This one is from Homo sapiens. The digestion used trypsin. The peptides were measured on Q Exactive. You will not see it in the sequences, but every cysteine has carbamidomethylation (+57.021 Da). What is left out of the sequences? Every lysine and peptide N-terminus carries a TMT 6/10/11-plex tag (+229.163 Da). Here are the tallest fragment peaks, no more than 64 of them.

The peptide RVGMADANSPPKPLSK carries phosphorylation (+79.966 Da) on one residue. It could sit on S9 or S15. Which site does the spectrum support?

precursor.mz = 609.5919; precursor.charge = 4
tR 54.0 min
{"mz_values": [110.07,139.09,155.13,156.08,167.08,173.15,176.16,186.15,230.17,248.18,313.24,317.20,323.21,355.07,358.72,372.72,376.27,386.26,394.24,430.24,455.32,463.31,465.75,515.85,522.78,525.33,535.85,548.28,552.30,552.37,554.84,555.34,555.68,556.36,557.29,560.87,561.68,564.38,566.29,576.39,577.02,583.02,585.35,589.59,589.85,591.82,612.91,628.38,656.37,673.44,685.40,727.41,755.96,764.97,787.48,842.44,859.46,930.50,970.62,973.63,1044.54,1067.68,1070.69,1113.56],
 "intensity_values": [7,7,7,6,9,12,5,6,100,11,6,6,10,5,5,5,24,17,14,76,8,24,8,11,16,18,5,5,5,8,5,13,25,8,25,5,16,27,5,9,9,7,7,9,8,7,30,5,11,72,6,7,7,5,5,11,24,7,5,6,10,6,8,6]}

The peptide is RVGMADANS[+79.9663]PPKPLSK, with the modification on S9. Ion evidence (y6++ at 564.38, y7++ at 612.91 and y4 at 673.44) fits S9, not S15.

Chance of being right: 0.99
Fragment assignments: 376.27 -> y1 +K, 463.31 -> y2 +S, 576.39 -> y3 +L, 673.44 -> y4 +P, 515.85 -> y5++ +K, 564.38 -> y6++ +P, 612.91 -> y7++ +P, 372.72 -> b5++, 859.46 -> b6 +D, 430.24 -> b6++, 930.50 -> b7 +A, 465.75 -> b7++, 1044.54 -> b8 +N, 522.78 -> b8++, 525.33 -> b3-NH3, 656.37 -> b4-NH3, 727.41 -> b5-NH3, 842.44 -> b6-NH3, 1113.56 -> b9-H3PO4, 557.29 -> b9-H3PO4++, 455.32 -> int(PK), 552.37 -> int(PPK), 230.17 -> intact tag